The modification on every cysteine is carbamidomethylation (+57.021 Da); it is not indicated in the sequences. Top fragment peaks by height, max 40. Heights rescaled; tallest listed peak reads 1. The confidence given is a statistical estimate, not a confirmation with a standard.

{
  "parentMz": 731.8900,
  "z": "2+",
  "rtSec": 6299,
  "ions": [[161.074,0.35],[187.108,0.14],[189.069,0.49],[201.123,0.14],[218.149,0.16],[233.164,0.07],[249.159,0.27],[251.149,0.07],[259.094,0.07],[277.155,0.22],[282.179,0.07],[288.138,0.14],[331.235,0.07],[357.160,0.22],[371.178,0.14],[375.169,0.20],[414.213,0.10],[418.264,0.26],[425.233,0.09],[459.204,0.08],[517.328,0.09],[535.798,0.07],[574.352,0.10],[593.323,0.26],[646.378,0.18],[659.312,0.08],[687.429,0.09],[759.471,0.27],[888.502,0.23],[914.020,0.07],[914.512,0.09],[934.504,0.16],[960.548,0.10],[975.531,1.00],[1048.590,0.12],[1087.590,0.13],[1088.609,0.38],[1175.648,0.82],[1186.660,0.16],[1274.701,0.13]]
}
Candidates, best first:
#1 GMVSLSEIEVSLAK, confident, 99%
Modified residues: none
Monoisotopic mass: 1461.7749 Da
Error: -6.4 ppm
Matched intensity: 69%
Bonds covered: 11 of 13
Order taken from the database: G1-M2, A13-K14
Assignments: y2 (218.149) | y3 (331.235) | y4 (418.264) | y5 (517.328) | y6 (646.378) | y7 (759.471) | y8 (888.502) | y9 (975.531) | y10 (1088.609) | y11 (1175.648) | y12 (1274.701) | b2 (189.069) | b3 (288.138) | b4 (375.169) | y2-NH3 (201.123) | y10-H2O²⁺ (535.798) | b4-H2O (357.160) | a2 (161.074) | int(VS) (187.108) | int(SEIE) (459.204)

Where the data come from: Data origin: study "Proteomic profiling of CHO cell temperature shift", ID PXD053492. Source species: Cricetulus griseus. Sample conditions: strain: CHO-K1 (monoclonal antibody producing); material: cells; medium: SFM-II; treatment: temperature shift to 31 °C. The protein sample was treated with trypsin for digestion. Instrument: Orbitrap Eclipse (fragmentation by HCD).